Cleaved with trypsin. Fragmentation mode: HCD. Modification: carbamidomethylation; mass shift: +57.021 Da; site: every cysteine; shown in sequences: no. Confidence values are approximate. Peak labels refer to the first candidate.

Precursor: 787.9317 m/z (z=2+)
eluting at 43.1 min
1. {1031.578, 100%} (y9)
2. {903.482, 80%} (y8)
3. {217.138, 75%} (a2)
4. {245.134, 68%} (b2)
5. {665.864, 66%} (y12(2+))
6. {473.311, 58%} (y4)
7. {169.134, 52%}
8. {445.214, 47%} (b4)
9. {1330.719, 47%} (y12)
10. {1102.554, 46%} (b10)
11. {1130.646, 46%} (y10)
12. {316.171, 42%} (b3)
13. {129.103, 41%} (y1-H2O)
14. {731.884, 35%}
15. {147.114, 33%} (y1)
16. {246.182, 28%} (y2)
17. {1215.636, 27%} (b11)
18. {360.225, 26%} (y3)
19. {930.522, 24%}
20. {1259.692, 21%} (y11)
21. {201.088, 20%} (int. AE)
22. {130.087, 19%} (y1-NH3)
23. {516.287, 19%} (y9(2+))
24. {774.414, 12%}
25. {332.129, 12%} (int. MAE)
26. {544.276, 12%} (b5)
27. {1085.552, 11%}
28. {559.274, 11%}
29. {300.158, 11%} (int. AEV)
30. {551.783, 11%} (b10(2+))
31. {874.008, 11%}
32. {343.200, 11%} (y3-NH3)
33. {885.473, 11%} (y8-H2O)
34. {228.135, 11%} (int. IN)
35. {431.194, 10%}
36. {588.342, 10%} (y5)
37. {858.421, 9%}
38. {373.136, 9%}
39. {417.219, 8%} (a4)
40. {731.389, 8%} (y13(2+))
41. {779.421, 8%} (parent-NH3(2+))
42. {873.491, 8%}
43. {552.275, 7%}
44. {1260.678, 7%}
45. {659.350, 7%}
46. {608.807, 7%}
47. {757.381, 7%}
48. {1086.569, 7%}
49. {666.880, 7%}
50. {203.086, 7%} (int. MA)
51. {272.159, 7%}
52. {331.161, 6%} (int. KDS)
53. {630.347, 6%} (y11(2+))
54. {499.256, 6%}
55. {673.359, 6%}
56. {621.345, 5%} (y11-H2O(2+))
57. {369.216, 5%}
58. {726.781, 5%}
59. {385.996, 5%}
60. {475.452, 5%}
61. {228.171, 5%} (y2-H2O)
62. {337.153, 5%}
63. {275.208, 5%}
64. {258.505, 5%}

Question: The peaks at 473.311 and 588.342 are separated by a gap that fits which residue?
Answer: For a gap of 115.031, the match is aspartate (D), with residue mass 115.027.

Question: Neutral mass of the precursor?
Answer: Using (m/z − 1.00728) × 2, the mass is 1573.849 Da.

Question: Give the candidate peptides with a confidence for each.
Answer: LMAEVKDSLDINVK
How sure: 0.99
Other contenders: none found

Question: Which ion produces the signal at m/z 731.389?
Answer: For m/z 731.389, the assignment is y13(2+): the last 13 residues (MAEVKDSLDINVK), charge 2+.

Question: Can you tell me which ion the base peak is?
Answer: Ion y9 is the peak at m/z 1031.578: the last 9 residues (KDSLDINVK), charge 1+.

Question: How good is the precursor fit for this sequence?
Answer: The theoretical value, m/z 787.9265, yields a relative error of +6.5 ppm.